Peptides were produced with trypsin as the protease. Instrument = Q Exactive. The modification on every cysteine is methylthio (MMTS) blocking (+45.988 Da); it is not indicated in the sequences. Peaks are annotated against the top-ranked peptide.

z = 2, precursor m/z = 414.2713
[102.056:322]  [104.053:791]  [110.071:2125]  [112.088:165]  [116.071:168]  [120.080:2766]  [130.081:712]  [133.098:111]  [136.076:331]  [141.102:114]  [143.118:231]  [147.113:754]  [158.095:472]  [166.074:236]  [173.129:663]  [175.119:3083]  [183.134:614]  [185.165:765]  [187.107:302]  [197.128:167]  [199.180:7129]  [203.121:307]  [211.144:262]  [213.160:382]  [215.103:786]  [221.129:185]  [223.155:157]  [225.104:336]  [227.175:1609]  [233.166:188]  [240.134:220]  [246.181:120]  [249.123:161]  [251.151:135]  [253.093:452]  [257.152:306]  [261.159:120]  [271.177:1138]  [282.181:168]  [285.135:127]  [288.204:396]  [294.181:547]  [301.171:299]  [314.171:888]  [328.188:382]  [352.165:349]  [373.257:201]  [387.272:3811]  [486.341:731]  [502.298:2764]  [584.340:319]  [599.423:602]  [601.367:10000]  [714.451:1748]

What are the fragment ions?
112.09 is immonium R-NH3 | 158.10 is y1-NH3+ | 175.12 is y1+ | 185.17 is int. IV-CO | 187.11 is int. VD-CO | 199.18 is a2+ | 213.16 is int. IV | 215.10 is int. VD | 227.18 is b2+ | 271.18 is y2-NH3+ | 288.20 is y2+ | 314.17 is int. VDV | 328.19 is int. IVD | 387.27 is y3+ | 502.30 is y4+ | 584.34 is y5-NH3+ | 601.37 is y5+ | 714.45 is y6+

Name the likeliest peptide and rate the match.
{"LIVDVIR": 0.98}

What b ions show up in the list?
b2.

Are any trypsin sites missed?
Zero.

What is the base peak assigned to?
m/z: 601.367 | Ion: y5+ | Description: the last 5 residues (VDVIR), charge 1+

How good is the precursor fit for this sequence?
Using the theoretical m/z of 414.2711, one obtains an error of +0.5 ppm.